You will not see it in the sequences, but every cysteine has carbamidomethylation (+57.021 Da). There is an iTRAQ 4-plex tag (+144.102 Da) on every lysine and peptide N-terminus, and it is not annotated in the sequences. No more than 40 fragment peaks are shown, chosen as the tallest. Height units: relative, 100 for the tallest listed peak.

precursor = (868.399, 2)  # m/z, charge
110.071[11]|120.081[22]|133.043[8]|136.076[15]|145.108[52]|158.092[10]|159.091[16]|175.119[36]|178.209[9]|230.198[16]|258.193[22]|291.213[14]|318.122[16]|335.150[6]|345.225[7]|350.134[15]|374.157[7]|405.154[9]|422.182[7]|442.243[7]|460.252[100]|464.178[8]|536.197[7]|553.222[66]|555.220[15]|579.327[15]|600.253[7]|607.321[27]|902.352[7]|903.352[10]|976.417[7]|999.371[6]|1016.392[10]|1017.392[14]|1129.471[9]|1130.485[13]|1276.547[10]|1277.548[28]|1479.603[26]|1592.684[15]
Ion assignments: F immonium = 120.081 | C(cam) immonium = 133.043 | tag ion = 145.108 | y1-NH3 = 158.092 | y1 = 175.119 | a1 = 230.198 | b1 = 258.193 | y2-NH3 = 318.122 | y2 = 335.150 | b2 = 345.225 | int(SDF) = 350.134 | y3-NH3 = 405.154 | y3 = 422.182 | b3-H2O = 442.243 | b3 = 460.252 | int(NSFD) = 464.178 | y4-NH3 = 536.197 | y4 = 553.222 | a4 = 579.327 | b4 = 607.321 | y7 = 902.352 | y8-NH3 = 999.371 | y8 = 1016.392 | y9 = 1129.471 | y10 = 1276.547
Plausible peptides:
* ISDFLNSFDMSCR - 0.99
Molecular formula: C71[13C]3H114N19[15N]O24S2
Calculated monoisotopic mass: 1734.7827 Da
Explained intensity: 71%
Cleavages seen: 10 of 12
Source protein: Protein BRICK1 (Brk1, Q91VR8)
Residues the ladder does not order: S7-D9

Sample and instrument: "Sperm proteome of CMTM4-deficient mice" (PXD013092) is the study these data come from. The sample was obtained from Mus musculus. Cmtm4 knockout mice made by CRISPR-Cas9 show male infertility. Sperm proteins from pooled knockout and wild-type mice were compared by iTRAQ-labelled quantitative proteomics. Conditions of this sample: material: sperm; itraq mix: Cmtm4 knockout and wild type. Enzymatic digestion was performed using trypsin. Mass spectrometer: Q Exactive.